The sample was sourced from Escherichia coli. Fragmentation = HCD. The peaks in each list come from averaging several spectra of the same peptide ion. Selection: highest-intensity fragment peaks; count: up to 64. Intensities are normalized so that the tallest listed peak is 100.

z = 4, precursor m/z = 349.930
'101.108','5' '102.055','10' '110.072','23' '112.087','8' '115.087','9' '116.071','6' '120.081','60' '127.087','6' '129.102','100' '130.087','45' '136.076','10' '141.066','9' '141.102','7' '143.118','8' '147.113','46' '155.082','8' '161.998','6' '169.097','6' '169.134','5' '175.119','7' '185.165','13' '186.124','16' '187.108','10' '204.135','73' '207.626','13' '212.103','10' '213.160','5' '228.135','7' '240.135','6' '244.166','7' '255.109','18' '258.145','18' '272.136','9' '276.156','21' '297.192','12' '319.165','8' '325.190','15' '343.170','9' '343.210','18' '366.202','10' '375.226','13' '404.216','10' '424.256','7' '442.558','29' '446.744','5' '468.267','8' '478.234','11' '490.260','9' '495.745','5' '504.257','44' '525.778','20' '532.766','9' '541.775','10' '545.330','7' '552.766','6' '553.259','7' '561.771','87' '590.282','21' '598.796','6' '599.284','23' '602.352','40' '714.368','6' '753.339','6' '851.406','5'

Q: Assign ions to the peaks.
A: 147.113 -> y1 | 204.135 -> y2 | 319.165 -> y3 | 478.234 -> y8²⁺ | 404.216 -> y10³⁺ | 442.558 -> y11³⁺ | 343.170 -> b3 | 129.102 -> y1-H2O | 130.087 -> y1-NH3 | 186.124 -> y2-H2O | 187.108 -> y2-NH3 | 101.108 -> immonium K | 102.055 -> immonium E | 112.087 -> immonium R-NH3 | 120.081 -> immonium F

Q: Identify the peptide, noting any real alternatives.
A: ADRVGFRFEDGK
Estimated probability: 99%